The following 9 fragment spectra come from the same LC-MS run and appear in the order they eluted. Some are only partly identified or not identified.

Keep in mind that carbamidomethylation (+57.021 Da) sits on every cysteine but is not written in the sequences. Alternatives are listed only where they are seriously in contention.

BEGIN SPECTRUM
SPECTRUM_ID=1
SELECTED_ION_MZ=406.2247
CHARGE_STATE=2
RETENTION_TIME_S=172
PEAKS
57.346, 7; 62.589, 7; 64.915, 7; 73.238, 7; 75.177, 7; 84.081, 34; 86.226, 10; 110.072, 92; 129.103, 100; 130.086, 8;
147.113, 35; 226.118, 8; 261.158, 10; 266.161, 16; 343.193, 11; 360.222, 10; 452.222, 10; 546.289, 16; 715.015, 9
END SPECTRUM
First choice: HKADVNK [medium]
Observed mass: 810.435 Da
Annotated peaks: 147.113 = y1, 261.158 = y2, 360.222 = y3, 546.289 = y5, 266.161 = b2, 452.222 = b4, 129.103 = y1-H2O, 130.086 = y1-NH3, 343.193 = y3-NH3, 84.081 = imm K-NH3, 110.072 = imm H

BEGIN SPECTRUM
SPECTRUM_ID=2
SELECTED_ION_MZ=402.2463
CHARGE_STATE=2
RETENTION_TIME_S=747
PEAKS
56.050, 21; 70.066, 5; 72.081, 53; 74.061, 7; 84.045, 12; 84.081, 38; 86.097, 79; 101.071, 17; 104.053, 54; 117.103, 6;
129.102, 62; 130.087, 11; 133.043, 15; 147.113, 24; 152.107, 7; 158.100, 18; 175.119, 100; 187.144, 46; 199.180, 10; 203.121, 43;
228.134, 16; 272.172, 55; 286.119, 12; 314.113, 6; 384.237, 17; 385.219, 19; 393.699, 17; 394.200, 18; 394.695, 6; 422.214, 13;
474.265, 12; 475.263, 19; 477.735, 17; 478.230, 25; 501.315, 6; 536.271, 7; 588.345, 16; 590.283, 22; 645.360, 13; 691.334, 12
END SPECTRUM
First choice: no reliable match
Observed mass: 802.478 Da

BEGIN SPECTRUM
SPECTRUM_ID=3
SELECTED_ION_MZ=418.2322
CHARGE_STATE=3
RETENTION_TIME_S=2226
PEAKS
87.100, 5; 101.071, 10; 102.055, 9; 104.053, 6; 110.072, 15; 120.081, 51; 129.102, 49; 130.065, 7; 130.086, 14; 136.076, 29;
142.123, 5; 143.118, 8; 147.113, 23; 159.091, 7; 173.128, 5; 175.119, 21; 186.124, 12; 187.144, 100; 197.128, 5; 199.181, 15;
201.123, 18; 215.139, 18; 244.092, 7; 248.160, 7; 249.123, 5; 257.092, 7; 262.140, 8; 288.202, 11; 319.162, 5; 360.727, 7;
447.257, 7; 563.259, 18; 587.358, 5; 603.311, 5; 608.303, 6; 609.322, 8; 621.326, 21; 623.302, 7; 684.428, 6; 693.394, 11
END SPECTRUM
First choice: none found
Observed mass: 1251.675 Da

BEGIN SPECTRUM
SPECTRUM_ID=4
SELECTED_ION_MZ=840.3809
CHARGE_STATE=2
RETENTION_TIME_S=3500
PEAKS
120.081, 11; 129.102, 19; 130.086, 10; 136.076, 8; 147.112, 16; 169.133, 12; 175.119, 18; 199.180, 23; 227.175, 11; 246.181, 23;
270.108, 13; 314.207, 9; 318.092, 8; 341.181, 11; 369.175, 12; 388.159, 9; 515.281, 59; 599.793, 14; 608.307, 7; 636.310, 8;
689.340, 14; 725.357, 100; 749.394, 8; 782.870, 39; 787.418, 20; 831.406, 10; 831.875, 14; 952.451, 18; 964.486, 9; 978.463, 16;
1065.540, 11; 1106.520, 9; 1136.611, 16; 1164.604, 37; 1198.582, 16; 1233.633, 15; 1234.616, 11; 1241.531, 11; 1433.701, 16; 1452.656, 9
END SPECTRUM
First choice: no peptide assigned
Observed mass: 1678.747 Da
Several fragments fit a peptide of similar m/z: RPYYTVGDLVPGDVK, 2+, precursor 839.95. Ions: 147.112 = y1, 246.181 = y2, 515.281 = y5, 952.451 = b8, 1065.540 = b9, 1164.604 = b10, 1433.701 = b13

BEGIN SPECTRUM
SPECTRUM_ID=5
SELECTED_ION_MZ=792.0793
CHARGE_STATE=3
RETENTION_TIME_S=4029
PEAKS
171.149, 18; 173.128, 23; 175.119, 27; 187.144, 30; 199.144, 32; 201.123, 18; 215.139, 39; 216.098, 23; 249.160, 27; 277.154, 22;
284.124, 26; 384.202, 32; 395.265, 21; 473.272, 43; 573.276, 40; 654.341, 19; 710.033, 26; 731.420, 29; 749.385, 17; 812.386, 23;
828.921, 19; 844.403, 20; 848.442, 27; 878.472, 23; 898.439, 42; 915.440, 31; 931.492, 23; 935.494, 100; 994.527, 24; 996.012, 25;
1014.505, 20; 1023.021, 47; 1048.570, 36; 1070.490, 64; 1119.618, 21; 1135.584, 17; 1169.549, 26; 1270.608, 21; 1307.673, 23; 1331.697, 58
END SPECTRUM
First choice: no peptide assigned
Observed mass: 2373.216 Da

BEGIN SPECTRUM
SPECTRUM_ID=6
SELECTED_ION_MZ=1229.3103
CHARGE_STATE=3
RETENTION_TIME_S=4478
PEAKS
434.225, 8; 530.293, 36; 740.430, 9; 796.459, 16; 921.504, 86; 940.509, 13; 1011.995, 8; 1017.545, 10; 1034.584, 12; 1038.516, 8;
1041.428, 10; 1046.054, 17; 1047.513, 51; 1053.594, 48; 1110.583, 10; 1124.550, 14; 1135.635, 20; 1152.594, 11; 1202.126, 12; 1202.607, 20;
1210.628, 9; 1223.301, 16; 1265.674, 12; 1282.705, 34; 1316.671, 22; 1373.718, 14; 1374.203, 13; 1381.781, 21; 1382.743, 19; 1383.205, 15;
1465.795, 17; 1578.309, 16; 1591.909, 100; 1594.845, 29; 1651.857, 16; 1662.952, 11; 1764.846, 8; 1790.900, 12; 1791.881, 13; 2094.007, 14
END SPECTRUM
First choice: no peptide assigned
Observed mass: 3684.909 Da

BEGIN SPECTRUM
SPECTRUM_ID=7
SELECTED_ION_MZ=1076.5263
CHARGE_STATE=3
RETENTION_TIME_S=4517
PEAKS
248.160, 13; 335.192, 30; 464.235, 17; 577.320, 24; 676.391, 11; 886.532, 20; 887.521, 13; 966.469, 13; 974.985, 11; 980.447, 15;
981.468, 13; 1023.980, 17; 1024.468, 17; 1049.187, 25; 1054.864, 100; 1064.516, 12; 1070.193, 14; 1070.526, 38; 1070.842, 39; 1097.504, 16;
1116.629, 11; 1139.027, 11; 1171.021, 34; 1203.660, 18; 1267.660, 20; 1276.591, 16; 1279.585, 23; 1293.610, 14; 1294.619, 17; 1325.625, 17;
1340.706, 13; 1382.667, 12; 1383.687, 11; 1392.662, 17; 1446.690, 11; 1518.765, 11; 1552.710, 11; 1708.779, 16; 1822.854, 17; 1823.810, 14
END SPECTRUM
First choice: no confident match
Observed mass: 3226.557 Da

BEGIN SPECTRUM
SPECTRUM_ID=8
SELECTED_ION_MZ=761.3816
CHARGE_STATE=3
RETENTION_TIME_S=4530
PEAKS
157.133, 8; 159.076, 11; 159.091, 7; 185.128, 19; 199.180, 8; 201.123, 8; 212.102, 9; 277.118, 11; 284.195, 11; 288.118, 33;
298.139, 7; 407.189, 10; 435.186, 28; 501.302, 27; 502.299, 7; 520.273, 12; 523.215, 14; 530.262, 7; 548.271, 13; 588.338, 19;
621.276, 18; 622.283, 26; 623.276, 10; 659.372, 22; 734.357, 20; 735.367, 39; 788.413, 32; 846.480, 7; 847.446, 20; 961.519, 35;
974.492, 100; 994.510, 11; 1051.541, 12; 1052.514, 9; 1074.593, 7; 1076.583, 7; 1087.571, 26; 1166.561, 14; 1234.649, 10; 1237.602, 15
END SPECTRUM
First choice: no reliable match
Observed mass: 2281.123 Da

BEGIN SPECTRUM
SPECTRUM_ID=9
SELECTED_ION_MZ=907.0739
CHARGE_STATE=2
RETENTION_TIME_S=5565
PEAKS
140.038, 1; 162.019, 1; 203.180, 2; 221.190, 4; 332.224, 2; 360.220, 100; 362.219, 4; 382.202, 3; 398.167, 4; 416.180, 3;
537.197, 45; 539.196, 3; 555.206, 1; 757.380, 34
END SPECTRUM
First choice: not identified
Observed mass: 1812.133 Da

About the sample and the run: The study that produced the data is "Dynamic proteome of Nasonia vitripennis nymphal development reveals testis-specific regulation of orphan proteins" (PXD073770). Material from Nasonia vitripennis was analysed. The digest was prepared with trypsin. MS instrument: Q Exactive HF.